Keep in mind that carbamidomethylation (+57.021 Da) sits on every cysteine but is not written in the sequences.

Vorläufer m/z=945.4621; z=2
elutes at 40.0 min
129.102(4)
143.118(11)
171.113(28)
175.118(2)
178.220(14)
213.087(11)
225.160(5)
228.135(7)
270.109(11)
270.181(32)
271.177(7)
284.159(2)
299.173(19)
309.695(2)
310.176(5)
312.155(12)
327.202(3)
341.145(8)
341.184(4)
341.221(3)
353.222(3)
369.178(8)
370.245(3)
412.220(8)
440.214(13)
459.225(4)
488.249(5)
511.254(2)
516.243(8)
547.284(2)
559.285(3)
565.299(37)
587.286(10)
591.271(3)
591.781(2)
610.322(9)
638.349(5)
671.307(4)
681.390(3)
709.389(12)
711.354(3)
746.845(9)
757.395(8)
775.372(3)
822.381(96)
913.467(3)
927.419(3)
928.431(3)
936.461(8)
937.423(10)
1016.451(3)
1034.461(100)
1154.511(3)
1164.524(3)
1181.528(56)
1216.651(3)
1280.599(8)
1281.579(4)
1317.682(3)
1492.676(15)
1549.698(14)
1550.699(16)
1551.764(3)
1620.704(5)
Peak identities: 129.102 = y1-H2O; 143.118 = a2; 171.113 = b2; 213.087 = internal-PD; 228.135 = internal-VAG; 270.109 = internal-GPD; 270.181 = b3; 310.176 = y2; 312.155 = internal-PDV; 327.202 = internal-VVAG; 341.145 = internal-AGPD; 341.221 = b4; 369.178 = internal-GPDV; 459.225 = internal-PDVF; 547.284 = y5-H2O; 565.299 = y5; 591.271 = y10++; 591.781 = y10++ isotope; 610.322 = b7; 671.307 = internal-PDVFPD; 681.390 = a8; 709.389 = b8; 746.845 = y13++; 822.381 = y7; 936.461 = precursor-H2O++; 937.423 = y8; 1016.451 = y9-H2O; 1034.461 = y9; 1181.528 = y10; 1280.599 = y11; 1492.676 = y13; 1549.698 = y14; 1550.699 = y14 isotope
Match: AVVAGPDVFPDPCPGTYK, probability 0.99
PTMs: only the fixed ones; Chemical formula: C86H128N20O26S; Calculated monoisotopic mass: 1888.9029 Da; Cleavages seen: 11 of 17; Measured neutral mass: 1888.910 Da

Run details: Experimental condition: run type: standard; material: synthetic tryptic peptide pool. Data were collected with HCD fragmentation on Orbitrap Fusion ETD. Sample: chemically synthesised peptides.